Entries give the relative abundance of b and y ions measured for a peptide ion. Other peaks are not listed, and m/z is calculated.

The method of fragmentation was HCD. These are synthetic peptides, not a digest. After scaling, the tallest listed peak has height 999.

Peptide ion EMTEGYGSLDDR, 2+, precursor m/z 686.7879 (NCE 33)
1243.526/10 (y11)
1112.485/420 (y10)
1011.438/320 (y9)
882.395/999 (y8)
825.374/310 (y7)
662.310/919 (y6)
605.289/180 (y5)
556.746/10 (y10^2)
518.257/100 (y4)
413.190/10 (y7^2)
405.173/140 (y3)
362.138/60 (b3)
290.146/500 (y2)
261.090/200 (b2)
175.119/290 (y1)

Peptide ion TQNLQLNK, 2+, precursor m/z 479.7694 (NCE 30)
857.484/50 (y7)
729.425/999 (y6)
615.382/230 (y5)
585.299/30 (b5)
502.298/220 (y4)
457.241/60 (b4)
429.246/40 (y7^2)
374.240/290 (y3)
344.156/120 (b3)
261.156/310 (y2)
230.114/699 (b2)
147.113/150 (y1)

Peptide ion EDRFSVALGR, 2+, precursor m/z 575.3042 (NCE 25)
975.489/50 (b9)
918.468/60 (b8)
805.384/40 (b7)
749.430/90 (y7)
734.347/20 (b6)
602.362/70 (y6)
515.330/30 (y5)
510.783/999 (y9^2)
453.269/789 (y8^2)
416.262/70 (y4)
401.178/70 (b3)
345.224/30 (y3)
232.140/40 (y2)
175.119/80 (y1)

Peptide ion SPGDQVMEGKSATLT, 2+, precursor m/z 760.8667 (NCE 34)
1288.584/100 (b13)
1036.534/140 (y10)
1029.467/160 (b10)
937.466/509 (y9)
901.372/140 (b9)
844.351/190 (b8)
806.425/230 (y8)
715.308/240 (b7)
677.383/330 (y7)
584.267/629 (b6)
515.237/130 (b10^2)
485.199/699 (b5)
469.237/170 (y9^2)
357.140/999 (b4)
242.114/659 (b3)
233.150/340 (y2)
185.092/799 (b2)
120.066/240 (y1)

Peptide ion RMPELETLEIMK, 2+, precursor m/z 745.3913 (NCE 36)
1343.670/60 (b11)
1212.629/160 (b10)
1202.634/10 (y10)
1099.545/999 (b9)
970.503/200 (b8)
857.419/330 (b7)
756.371/220 (b6)
734.412/10 (y6)
627.328/80 (b5)
550.276/10 (b9^2)
520.280/40 (y4)
514.244/90 (b4)
429.213/100 (b7^2)
391.237/80 (y3)
378.689/30 (b6^2)
288.149/60 (b2)
278.153/350 (y2)
147.113/300 (y1)